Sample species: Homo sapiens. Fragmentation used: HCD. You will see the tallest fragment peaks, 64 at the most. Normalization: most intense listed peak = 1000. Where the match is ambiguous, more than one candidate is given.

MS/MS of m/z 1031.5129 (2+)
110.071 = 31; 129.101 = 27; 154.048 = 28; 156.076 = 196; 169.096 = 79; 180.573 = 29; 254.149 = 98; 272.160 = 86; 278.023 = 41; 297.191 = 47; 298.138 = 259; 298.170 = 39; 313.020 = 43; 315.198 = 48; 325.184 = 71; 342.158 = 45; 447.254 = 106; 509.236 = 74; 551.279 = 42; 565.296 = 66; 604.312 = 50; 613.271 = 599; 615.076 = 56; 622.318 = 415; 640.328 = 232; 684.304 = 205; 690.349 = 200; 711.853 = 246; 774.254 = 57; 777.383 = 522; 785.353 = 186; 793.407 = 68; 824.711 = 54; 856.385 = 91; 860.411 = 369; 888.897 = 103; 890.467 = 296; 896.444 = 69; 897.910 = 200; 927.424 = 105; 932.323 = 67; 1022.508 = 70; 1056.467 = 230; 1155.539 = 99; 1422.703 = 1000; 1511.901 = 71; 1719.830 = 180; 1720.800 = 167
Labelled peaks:
156.08 → y1 +H
342.16 → y2 +W
613.27 → y5 +PSS
684.30 → y6 +A
785.35 → y7 +T
856.39 → y8 +A
927.42 → y9 +A
1056.47 → y10 +E
1155.54 → y11 +V
1422.70 → y14 +PGL
711.85 → y14 2+
1719.83 → y17 +PAE
860.41 → y17 2+
272.16 → b3 +IGT
640.33 → b7
254.15 → b3-H2O
325.18 → b4-H2O
622.32 → b7-H2O
1022.51 → parent-H2O 2+
169.10 → int. AP
298.14 → int. PAE
565.30 → int. PAEPGL
110.07 → imm. H
ID: IGTAPAEPGLVEAATAPSSWH
Confidence: 99%
Monoisotopic mass: 2061.0167 Da
Intensity explained: 66%
Protein match: Peroxisomal biogenesis factor 39 (PEX39, Q5I0X4)
Protein positions: 77-97
Order not fixed by the main ion series: I1-T3, P5-E7, P8-L10, P17-S19